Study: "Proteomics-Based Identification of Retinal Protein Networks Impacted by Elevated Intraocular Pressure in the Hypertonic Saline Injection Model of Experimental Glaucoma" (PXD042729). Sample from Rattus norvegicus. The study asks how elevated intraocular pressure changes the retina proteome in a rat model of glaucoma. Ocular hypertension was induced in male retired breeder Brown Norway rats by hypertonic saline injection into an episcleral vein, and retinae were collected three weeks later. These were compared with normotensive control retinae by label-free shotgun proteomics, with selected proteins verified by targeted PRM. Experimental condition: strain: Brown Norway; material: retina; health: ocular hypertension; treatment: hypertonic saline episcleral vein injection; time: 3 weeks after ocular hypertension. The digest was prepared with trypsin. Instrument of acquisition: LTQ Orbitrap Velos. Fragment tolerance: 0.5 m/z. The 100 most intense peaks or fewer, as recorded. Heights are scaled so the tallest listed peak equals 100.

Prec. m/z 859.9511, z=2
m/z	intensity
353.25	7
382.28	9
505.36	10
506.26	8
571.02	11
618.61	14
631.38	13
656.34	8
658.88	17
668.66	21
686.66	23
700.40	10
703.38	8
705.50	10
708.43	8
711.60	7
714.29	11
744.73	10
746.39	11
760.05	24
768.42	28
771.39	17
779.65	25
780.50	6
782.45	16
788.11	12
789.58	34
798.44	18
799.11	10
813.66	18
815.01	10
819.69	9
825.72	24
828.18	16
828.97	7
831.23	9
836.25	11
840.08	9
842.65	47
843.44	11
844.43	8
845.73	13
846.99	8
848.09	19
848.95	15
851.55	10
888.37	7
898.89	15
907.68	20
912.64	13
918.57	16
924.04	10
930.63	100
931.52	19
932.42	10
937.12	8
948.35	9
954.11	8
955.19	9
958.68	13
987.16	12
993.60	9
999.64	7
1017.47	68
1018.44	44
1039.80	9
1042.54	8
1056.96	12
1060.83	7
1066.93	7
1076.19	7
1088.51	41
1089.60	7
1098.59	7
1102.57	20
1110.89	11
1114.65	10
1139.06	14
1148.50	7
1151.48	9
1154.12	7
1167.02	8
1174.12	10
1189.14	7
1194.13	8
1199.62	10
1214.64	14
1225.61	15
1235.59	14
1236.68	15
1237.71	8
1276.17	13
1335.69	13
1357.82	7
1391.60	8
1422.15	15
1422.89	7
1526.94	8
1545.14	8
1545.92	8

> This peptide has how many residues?
16 residues long.

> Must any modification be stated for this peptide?
Yes, the peptide bears oxidation on M6 and carbamidomethylation on C13.

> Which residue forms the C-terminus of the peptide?
R = arginine.

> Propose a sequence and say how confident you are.
1. ALLSVM[Oxidation]ASPQSLC[Carbamidomethyl]GLR [near certain, 99%]

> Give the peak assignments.
930.63 (y8+), 1017.47 (y9+), 1018.44 (y9+ isotope), 1088.51 (y10+), 789.58 (b8+), 931.52 (y8+ isotope), 1235.59 (y11+), 1214.64 (b12+), 618.61 (y5+ or y11++), 631.38 (b6+), 912.64 (y8-H2O+), 505.36 (y4+), 705.50 (y6+), 1526.94 (b15-H2O+), 999.64 (y9-H2O+), 1357.82 (b13-NH3+), 1089.60 (y10+ isotope), 711.60 (y13++)